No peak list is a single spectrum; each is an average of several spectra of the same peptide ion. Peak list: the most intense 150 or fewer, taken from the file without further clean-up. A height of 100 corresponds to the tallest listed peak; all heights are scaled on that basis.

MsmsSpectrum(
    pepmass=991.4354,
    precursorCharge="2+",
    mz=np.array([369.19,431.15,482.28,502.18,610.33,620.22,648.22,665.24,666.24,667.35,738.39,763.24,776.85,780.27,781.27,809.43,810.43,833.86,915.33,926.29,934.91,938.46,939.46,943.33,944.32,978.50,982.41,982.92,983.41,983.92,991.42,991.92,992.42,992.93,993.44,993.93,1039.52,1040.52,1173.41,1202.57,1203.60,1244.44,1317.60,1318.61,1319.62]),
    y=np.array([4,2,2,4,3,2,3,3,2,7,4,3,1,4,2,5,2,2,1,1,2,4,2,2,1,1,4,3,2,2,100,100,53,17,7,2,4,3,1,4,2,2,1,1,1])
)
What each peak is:
y3	369.19
y4	482.28
y5	610.33
y6	667.35
y7	738.39
y8	809.43
y9	938.46
y10	1039.52
y11	1202.57
y12	1317.60
y15 2+	833.86
b5	431.15
b6	502.18
b7	665.24
b8	780.27
b9	943.33
b11	1173.41
b12	1244.44
b7-NH3	648.22
b8-NH3	763.24
b9-NH3	926.29
a9	915.33
prec-H2O 2+	982.41
prec 2+	991.42
b7 13C	666.24
b8 13C	781.27
y8 13C	810.43
y9 13C	939.46
b9 13C	944.32
prec-H2O 2+ 13C	982.92
prec-H2O 2+ 13C2	983.41
prec-H2O 2+ 13C3	983.92
prec 2+ 13C	991.92
prec 2+ 13C2	992.42
prec 2+ 13C3	992.93
y10 13C	1040.52
y12 13C	1318.61
y12 13C2	1319.62
Match: GGNSDAYDYTEAAGQIHGR
Chance of being right: 99%
Stretches of unproven order: G1-S4, H17-R19

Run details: Organism: Zea mays. For these spectra the fragmentation method was CID.